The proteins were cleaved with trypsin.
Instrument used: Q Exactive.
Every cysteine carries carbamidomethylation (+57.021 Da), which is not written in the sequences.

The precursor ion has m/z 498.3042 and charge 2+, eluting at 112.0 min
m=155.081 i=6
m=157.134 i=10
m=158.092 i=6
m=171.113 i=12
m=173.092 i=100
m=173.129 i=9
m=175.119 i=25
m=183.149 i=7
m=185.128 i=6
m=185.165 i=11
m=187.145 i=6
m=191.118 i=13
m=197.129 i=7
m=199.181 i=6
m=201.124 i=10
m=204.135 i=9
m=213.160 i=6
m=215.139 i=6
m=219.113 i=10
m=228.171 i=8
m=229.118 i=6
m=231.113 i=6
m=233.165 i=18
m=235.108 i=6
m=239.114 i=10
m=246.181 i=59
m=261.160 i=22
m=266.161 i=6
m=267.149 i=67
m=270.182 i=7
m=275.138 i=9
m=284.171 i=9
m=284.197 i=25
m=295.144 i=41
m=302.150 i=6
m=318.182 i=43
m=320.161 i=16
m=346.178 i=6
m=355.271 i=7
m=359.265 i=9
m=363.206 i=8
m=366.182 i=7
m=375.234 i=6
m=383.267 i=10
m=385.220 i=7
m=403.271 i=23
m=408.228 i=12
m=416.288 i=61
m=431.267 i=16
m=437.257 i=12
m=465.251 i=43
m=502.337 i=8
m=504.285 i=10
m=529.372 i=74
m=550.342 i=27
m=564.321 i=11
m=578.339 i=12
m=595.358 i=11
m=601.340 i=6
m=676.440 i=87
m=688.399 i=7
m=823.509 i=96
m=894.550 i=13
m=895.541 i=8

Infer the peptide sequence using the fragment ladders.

The precursor is at m/z 498.3042, its charge is 2+, and its neutral mass is 994.594 Da.

y ions read from the C-terminal end; the starting point is water plus a proton (19.018):
y2 246.181: +227.163 = a gap that fits K + V (order open)
y3 359.265: +113.084 = L/I
y4 416.288: +57.023 = G
y5 529.372: +113.084 = L/I
y6 676.440: +147.068 = F
y7 823.509: +147.069 = F
y8 894.550: +71.041 = A
Last y -> MH+ (whole peptide): 101.05 = T

The b ladder begins at 1.007 (a proton) and is read from the N-terminus:
b2 173.092: +172.085 = a gap that fits A + T (order open)
b3 320.161: +147.069 = F

Combined: TAFFLGL[227.163]. These steps give only the mass of each gap. L = Leu or Ile.

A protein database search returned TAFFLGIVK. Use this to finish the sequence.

VK weighs 227.163, for the gap of 227.163.
The whole peptide comes to 994.585 Da, against 994.594 measured.

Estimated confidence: confident, 99%
Identified fragments: 155.08 b2-H2O | 171.11 int LG | 173.09 b2 | 185.17 int IV-CO | 191.12 int AF-CO | 213.16 int IV | 219.11 int AF | 228.17 y2-H2O | 233.17 int FL-CO | 246.18 y2 | 261.16 int FL | 267.15 int FF-CO | 270.18 int GIV | 284.20 int LGI | 295.14 int FF | 302.15 b3-H2O | 318.18 int FLG | 320.16 b3 | 359.27 y3 | 366.18 int AFF | 383.27 int LGIV | 408.23 int FFL | 416.29 y4 | 431.27 int FLGI | 465.25 int FFLG | 529.37 y5 | 676.44 y6 | 823.51 y7 | 894.55 y8